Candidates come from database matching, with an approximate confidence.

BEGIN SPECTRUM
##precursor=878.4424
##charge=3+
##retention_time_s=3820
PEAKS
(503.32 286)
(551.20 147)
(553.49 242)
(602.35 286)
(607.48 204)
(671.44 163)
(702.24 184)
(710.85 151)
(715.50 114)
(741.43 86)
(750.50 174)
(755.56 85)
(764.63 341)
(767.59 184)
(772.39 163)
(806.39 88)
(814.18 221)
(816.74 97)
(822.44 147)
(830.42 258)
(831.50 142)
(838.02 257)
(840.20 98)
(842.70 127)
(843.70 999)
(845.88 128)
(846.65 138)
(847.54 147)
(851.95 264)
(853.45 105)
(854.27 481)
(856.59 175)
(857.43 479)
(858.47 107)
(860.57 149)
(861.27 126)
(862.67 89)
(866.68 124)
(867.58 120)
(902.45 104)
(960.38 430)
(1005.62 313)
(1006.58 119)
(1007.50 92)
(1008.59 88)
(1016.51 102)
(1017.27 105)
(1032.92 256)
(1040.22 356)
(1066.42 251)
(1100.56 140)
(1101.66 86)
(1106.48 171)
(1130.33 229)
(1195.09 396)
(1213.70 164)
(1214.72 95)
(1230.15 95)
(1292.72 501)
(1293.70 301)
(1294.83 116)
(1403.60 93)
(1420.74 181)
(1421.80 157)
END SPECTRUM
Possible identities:
- [+57.0215]-KKLETDISQIQGEM[+15.9949]EDIVQEAR (prob. 40%)
- KK[+57.0215]LETDISQIQGEM[+15.9949]EDIVQEAR (prob. 20%)
- K[+57.0215]KLETDISQIQGEM[+15.9949]EDIVQEAR (prob. 20%)
- KKLETD[+57.0215]ISQIQGEM[+15.9949]EDIVQEAR (prob. 10%)
Observed mass: 2632.305 Da
Peak labels for the leading candidate: 503.32 = y4, 602.35 = y5, 607.48 = b10++, 671.44 = b11++, 710.85 = y12++, 715.50 = y6, 764.63 = b13++, 767.59 = y13++, 772.39 = b6, 830.42 = y7, 838.02 = b14++, 902.45 = b15++, 960.38 = b16++, 1016.51 = b17++, 1066.42 = b18++, 1100.56 = b9, 1101.66 = b9 isotope, 1106.48 = y9, 1130.33 = b19++, 1213.70 = b10, 1214.72 = b10 isotope, 1230.15 = b21++, 1292.72 = y11, 1293.70 = y11 isotope, 1420.74 = y12, 1421.80 = y12 isotope

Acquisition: Derived from Mus musculus. Cleavage enzyme: trypsin. How were the spectra acquired? On LTQ Orbitrap Elite, using CID. The fragment scans are low resolution (about ±0.5 m/z).